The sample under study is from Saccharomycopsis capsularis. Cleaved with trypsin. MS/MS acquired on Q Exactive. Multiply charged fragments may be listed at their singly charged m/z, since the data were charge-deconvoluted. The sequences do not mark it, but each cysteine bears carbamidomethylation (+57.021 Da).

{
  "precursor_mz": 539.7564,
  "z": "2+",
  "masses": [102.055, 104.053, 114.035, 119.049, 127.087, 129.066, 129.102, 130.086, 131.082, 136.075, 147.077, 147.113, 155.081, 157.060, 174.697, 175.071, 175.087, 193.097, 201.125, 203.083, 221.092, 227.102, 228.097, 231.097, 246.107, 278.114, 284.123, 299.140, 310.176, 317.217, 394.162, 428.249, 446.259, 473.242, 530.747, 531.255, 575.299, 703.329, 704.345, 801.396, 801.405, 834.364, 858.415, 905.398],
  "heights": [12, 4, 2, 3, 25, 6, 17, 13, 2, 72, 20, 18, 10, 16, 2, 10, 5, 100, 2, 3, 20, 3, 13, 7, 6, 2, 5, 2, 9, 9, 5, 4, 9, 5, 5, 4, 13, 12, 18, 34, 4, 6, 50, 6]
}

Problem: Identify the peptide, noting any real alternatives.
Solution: GYGPEEEGLK [near certain, 99%]

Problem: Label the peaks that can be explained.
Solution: [(102.055, "Imm-E"), (127.087, "int(GP-CO)"), (129.102, "y(1)-H2O"), (130.086, "y(1)-NH3"), (136.075, "Imm-Y"), (147.113, "y(1)"), (155.081, "int(GP)"), (193.097, "a(2)"), (203.083, "b(2)-H2O"), (221.092, "b(2)"), (227.102, "int(PE)"), (278.114, "b(3)"), (284.123, "int(GPE)"), (317.217, "y(3)"), (428.249, "y(4)-H2O"), (446.259, "y(4)"), (530.747, "precursor-H2O 2+"), (575.299, "y(5)"), (704.345, "y(6)"), (801.396, "y(7)"), (858.415, "y(8)")]

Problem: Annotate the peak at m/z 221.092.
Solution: At m/z 221.092: b(2), corresponding to the first 2 residues (GY), charge 1+.

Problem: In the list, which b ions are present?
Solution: b2 and b3.

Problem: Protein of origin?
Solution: Malate dehydrogenase (DASC09_047050, A0AAV5QS28, Saccharomycopsis crataegensis), residues 72 to 81.

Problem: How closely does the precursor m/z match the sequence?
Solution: The m/z calculates to 539.7562, so the error is +0.4 ppm.